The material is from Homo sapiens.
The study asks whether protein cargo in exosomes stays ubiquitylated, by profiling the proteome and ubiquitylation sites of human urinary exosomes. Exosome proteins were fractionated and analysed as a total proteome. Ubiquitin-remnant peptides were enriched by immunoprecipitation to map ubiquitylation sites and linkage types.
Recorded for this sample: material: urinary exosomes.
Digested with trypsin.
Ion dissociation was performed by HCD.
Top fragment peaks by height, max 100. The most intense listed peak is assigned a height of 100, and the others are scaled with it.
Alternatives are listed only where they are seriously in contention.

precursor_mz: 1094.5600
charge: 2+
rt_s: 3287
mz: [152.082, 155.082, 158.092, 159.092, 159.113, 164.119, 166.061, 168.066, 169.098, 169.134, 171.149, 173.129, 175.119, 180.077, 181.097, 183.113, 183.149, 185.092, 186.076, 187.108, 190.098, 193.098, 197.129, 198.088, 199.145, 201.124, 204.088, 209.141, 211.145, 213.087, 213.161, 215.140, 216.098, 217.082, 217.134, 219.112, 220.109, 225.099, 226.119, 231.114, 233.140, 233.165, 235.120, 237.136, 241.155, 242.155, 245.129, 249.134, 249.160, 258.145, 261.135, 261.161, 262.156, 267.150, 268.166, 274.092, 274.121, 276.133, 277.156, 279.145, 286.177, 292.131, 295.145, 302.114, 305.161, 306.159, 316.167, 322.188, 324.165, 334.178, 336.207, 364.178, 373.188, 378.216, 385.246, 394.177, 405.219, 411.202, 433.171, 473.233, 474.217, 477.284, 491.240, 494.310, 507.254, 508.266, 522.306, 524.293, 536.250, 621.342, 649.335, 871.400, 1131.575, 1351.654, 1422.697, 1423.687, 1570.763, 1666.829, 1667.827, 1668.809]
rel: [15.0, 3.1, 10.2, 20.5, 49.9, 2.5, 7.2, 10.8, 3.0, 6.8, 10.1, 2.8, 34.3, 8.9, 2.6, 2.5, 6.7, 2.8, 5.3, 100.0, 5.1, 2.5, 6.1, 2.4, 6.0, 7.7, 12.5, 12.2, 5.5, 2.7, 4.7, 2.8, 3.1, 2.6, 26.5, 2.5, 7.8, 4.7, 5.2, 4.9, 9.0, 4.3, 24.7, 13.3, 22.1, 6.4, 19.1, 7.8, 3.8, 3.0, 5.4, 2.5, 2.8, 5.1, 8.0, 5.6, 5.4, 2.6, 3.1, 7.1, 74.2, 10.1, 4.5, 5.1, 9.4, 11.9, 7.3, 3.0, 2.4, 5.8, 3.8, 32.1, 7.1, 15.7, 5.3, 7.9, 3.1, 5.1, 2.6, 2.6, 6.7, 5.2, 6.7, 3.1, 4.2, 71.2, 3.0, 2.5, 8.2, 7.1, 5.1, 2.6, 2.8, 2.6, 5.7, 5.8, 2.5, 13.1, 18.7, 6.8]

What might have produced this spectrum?
SVVVHPFAGYLFFTDWFR (almost certain)

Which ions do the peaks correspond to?
b2 = 187.108, b3 = 286.177, y3 = 508.266, a2 = 159.113, y1 = 175.119, internal-PF-CO = 217.134, internal-HP = 235.120, W immonium = 159.092, internal-PF = 245.129, y13 13C = 1667.827, internal-VH = 237.136, y13 = 1666.829, internal-VH-CO = 209.141, y1-NH3 = 158.092, internal-AGY = 292.131, internal-VV-CO = 171.149, y2-NH3 = 305.161, internal-PFAGY = 536.250, b3-H2O = 268.166, internal-PFA = 316.167, internal-PFAG = 373.188, y3-NH3 = 491.240, internal-VV = 199.145, internal-GYL = 334.178, y11 = 1422.697, internal-DW-CO = 274.121, b4 = 385.246, internal-DW = 302.114, internal-PFAGYL = 649.335, internal-FF-CO = 267.150, internal-FF = 295.145, internal-LF-CO = 233.165, internal-YL-CO = 249.160, internal-VVH = 336.207, a5 = 494.310, internal-YL = 277.156, b5 = 522.306, b2-H2O = 169.098, y2 = 322.188, y8 = 1131.575, y10 = 1351.654, y6 = 871.400, internal-TD = 217.082, internal-FAG = 276.133, internal-LF = 261.161, internal-FA = 219.112

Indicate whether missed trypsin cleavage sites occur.
None were missed.

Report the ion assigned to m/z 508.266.
m/z 508.266 is y3: the last 3 residues (WFR), charge 1+.

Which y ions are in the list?
y1, y2, y3, y6, y8, y10, y11 and y13.

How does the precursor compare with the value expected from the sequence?
We calculate m/z 1094.5544, so the error is +5.1 ppm.